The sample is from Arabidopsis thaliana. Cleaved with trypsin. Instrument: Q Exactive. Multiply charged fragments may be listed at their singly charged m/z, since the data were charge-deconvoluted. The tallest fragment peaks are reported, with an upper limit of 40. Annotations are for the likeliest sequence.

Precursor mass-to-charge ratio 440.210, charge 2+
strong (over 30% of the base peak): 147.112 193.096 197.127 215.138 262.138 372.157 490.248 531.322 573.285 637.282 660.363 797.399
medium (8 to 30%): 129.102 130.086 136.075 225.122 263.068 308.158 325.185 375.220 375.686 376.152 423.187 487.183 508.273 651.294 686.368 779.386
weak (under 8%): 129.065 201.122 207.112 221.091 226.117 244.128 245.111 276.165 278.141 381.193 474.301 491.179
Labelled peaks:
* 147.112 = y1 +K
* 262.138 = y2 +D
* 375.220 = y3 +L
* 490.248 = y4 +D
* 637.282 = y5 +M(+15.99)
* 375.686 = y6++ +L
* 129.102 = y1-H2O
* 130.086 = y1-NH3
* 244.128 = y2-H2O
* 245.111 = y2-NH3
* 573.285 = y5-CH4SO
* 686.368 = y6-CH4SO
* 225.122 = b2-H2O
* 372.157 = b3-H2O
* 487.183 = b4-H2O
* 215.138 = a2
* 263.068 = internal M(+15.99)D
* 376.152 = internal LM(+15.99)D
* 491.179 = internal M(+15.99)DLD
Peptide call: ELM(+15.99)DLDK (0.99)
Formula: C36H62N8O15S
Calculated monoisotopic mass: 878.4055 Da
Explained intensity: 59%
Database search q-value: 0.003
Precursor neutral mass: 878.405 Da
Stretches of unproven order: none